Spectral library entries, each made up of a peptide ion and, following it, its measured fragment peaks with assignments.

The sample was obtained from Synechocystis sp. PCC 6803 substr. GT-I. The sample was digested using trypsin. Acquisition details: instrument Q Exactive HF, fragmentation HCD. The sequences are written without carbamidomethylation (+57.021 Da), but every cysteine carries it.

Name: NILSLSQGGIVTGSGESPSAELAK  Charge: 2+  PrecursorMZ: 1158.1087
#1 200.139 51 "a2"
#2 201.123 10 "y2-NH3"
#3 218.150 14 "y2"
#4 228.134 74 "b2"
#5 296.196 12
#6 297.155 8
#7 315.166 5
#8 331.234 15 "y3"
#9 341.218 44 "b3"
#10 383.228 6
#11 385.171 5 "internal-PSAE"
#12 410.239 63 "b4-H2O"
#13 425.214 8
#14 428.250 33 "b4"
#15 443.225 6
#16 460.276 13 "y4"
#17 497.271 6
#18 498.253 5 "internal-PSAEL"
#19 512.246 5
#20 523.324 32 "b5-H2O"
#21 531.313 8 "y5"
#22 538.298 5
#23 541.335 7 "b5"
#24 569.294 5 "internal-PSAELA"
#25 607.319 6
#26 610.355 9 "b6-H2O"
#27 611.346 4
#28 625.330 11
#29 628.366 14 "b6"
#30 643.340 9
#31 715.398 64 "y7"
#32 738.414 10 "b7-H2O"
#33 756.425 9 "b7"
#34 802.430 42 "y8"
#35 813.446 11 "b8"
#36 835.430 5 "y18-H2O(2+)"
#37 852.456 9 "b9-H2O"
#38 853.447 8 "b9-NH3"
#39 870.468 14 "b9"
#40 931.474 7 "y9"
#41 955.556 7 "a10"
#42 965.541 7 "b10-H2O"
#43 966.533 7 "b10-NH3"
#44 983.552 14 "b10"
#45 988.494 33 "y10"
#46 1075.526 20 "y11"
#47 1082.620 8 "b11"
#48 1115.530 4 "y12-NH3"
#49 1132.547 70 "y12"
#50 1215.584 6 "y13-H2O"
#51 1233.595 100 "y13"
#52 1314.653 6 "y14-H2O"
#53 1332.664 91 "y14"
#54 1445.750 14 "y15"
#55 1502.769 28 "y16"
#56 1541.777 5 "y17-H2O"
#57 1559.790 72 "y17"
#58 1670.826 15 "y18-NH3"
#59 1687.850 16 "y18"
#60 1756.872 4 "y19-H2O"
#61 1757.867 6 "y19-NH3"
#62 1774.882 48 "y19"
#63 1887.967 10 "y20"
#64 1974.999 16 "y21"
Certainty: 99%

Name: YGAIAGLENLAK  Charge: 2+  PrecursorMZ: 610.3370
#1 86.097 55 "L/I immonium"
#2 120.081 30
#3 129.102 4 "y1-H2O"
#4 130.086 3 "y1-NH3"
#5 136.076 59 "Y immonium"
#6 143.118 5 "internal-GL-CO"
#7 147.113 6 "y1"
#8 157.134 21 "internal-AI-CO"
#9 171.113 5 "internal-GL"
#10 175.119 9
#11 183.113 4
#12 185.129 11 "internal-AI"
#13 187.144 11
#14 193.097 7 "a2"
#15 197.129 4
#16 215.139 10
#17 218.150 6 "y2"
#18 219.149 34
#19 221.092 79 "b2"
#20 228.135 3 "internal-NL"
#21 242.150 12 "internal-GAI"
#22 247.108 7
#23 247.144 20
#24 273.155 3
#25 292.129 100 "b3"
#26 299.171 4 "internal-NLA"
#27 313.187 9 "internal-GAIA"
#28 318.145 5
#29 331.234 5 "y3"
#30 335.171 5
#31 355.069 4
#32 360.192 5
#33 363.166 13
#34 376.187 11
#35 377.218 19 "a4"
#36 405.214 5 "b4"
#37 431.229 4
#38 445.276 11 "y4"
#39 446.272 9
#40 448.256 4
#41 468.209 4
#42 527.283 4
#43 545.342 7
#44 553.300 4
#45 570.326 4
#46 574.319 8 "y5"
#47 581.292 6
#48 588.298 6
#49 598.319 7
#50 669.357 4
#51 673.400 5
#52 687.406 7 "y6"
#53 724.363 6
#54 730.421 27
#55 744.425 57 "y7"
#56 772.420 3
#57 815.463 92 "y8"
#58 823.432 4
#59 843.506 14
#60 928.546 19 "y9"
#61 972.548 25
#62 999.584 8 "y10"
#63 1056.607 13 "y11"
#64 1057.624 6
Certainty: 99%

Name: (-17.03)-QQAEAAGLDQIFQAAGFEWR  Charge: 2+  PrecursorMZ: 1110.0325
#1 175.119 20 "y1"
#2 200.103 4 "internal-QA"
#3 201.087 32 "internal-AE"
#4 240.098 21 "b2"
#5 272.124 52 "internal-AEA"
#6 283.140 5 "a3"
#7 285.157 5
#8 288.119 12
#9 311.135 55 "b3"
#10 343.162 5 "internal-AEAA"
#11 344.173 5 "y2-NH3"
#12 357.177 13 "internal-LDQ"
#13 361.199 54 "y2"
#14 412.183 8 "a4"
#15 414.199 4 "internal-GLDQ"
#16 423.152 5 "b4-NH3"
#17 428.214 8
#18 440.178 74 "b4"
#19 448.184 5
#20 465.210 10
#21 485.236 11
#22 490.241 43 "y3"
#23 493.204 33 "b5-H2O"
#24 511.215 100 "b5"
#25 527.283 7
#26 556.274 9
#27 564.242 25 "b6-H2O"
#28 582.252 64 "b6"
#29 598.319 6
#30 621.264 6 "b7-H2O"
#31 637.310 18 "y4"
#32 639.273 70 "b7"
#33 669.359 6
#34 694.331 88 "y5"
#35 752.357 25 "b8"
#36 765.368 69 "y6"
#37 836.405 65 "y7"
#38 849.375 4 "b9-H2O"
#39 867.386 6 "b9"
#40 944.485 4
#41 947.440 7 "y8-NH3"
#42 964.464 54 "y8"
#43 995.438 5 "b10"
#44 1076.497 5
#45 1090.517 7 "b11-H2O"
#46 1094.513 5 "y9-NH3"
#47 1106.691 6
#48 1107.009 5
#49 1107.359 9
#50 1107.526 8
#51 1224.616 37 "y10"
#52 1335.655 10 "y11-NH3"
#53 1352.675 34 "y11"
#54 1355.799 8
#55 1450.684 6 "y12-NH3"
#56 1454.691 12 "b14"
#57 1459.777 7
#58 1460.789 16
#59 1467.703 77 "y12"
#60 1580.786 18 "y13"
#61 1620.789 7 "y14-NH3"
#62 1637.809 80 "y14"
#63 1708.845 32 "y15"
#64 1779.886 11 "y16"
Certainty: 99%

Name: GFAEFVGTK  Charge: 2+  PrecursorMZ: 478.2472
#1 70.066 3
#2 72.081 7 "V immonium"
#3 86.097 16
#4 120.081 47 "F immonium"
#5 129.102 4 "y1-H2O"
#6 136.076 3
#7 147.113 6 "y1"
#8 173.092 6 "internal-AE-CO"
#9 177.102 100 "a2"
#10 185.165 13
#11 191.118 1 "internal-FA-CO"
#12 201.087 9 "internal-AE"
#13 205.097 29 "b2"
#14 209.675 9
#15 209.688 4
#16 213.160 5
#17 219.113 1 "internal-FA"
#18 219.149 1 "internal-FV-CO"
#19 247.144 2 "internal-FV"
#20 248.161 5 "y2"
#21 276.134 6 "b3"
#22 287.171 1 "y3-H2O"
#23 305.182 19 "y3"
#24 348.154 6 "internal-FAE"
#25 404.250 9 "y4"
#26 469.242 2 "precursor-H2O(2+)"
#27 473.308 2
#28 551.319 18 "y5"
#29 572.376 2
#30 643.414 1
#31 662.353 3 "y6-H2O"
#32 680.362 13 "y6"
#33 733.387 3 "y7-H2O"
#34 744.461 7
#35 751.399 32 "y7"
Certainty: 99%